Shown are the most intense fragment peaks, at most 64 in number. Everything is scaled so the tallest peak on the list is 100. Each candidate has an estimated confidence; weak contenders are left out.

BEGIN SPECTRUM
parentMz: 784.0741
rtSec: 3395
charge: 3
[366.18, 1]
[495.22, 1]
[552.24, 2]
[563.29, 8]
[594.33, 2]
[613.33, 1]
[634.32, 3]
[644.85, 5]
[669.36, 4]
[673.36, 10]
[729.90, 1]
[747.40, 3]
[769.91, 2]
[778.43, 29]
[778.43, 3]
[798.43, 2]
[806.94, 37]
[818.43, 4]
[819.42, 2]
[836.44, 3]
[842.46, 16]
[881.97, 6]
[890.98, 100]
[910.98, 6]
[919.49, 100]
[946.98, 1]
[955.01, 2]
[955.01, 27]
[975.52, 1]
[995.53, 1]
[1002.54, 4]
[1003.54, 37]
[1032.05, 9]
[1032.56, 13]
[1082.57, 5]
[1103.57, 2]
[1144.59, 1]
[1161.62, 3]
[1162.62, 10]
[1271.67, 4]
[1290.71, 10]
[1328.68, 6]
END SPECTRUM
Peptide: GETGPAGPAGPIGPAGARGPAGPQGPR (firm)
Modifications: none
Formula: C100H160N34O32
Theoretical neutral mass: 2349.1938 Da
Mass error: +2.8 ppm
Protein: Collagen alpha-1(I) chain (Col1a1, P11087)
Residues: 1056-1082
Precursor neutral mass: 2349.200 Da
Residues the ladder does not order: G1-E2, P14-R18, G19-R27
Annotated peaks:
y21++: 919.49
y20++: 890.98
y23++: 1003.54
y18++: 806.94
y17++: 778.43
y22++: 955.01
y19++: 842.46
y15++: 673.36
y24++: 1032.05
y15-NH3: 1328.68
y21-NH3++: 910.98
y25++: 1082.57
y14++: 644.85
y14-NH3: 1271.67
y9: 836.44
y12-NH3: 1103.57
y18-NH3++: 798.43
y9-NH3: 819.42
y17-NH3++: 769.91
b7-H2O: 552.24
y16++: 729.90
b6-H2O: 495.22

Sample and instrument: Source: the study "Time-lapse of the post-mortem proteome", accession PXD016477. Species: Mus musculus. The sample: strain: CBB6F1; material: mandible (dentary); genotype: wild type; treatment: post-mortem at 21 °C; time: 24 h post-mortem. The proteins underwent trypsin digestion. Spectra from Q Exactive.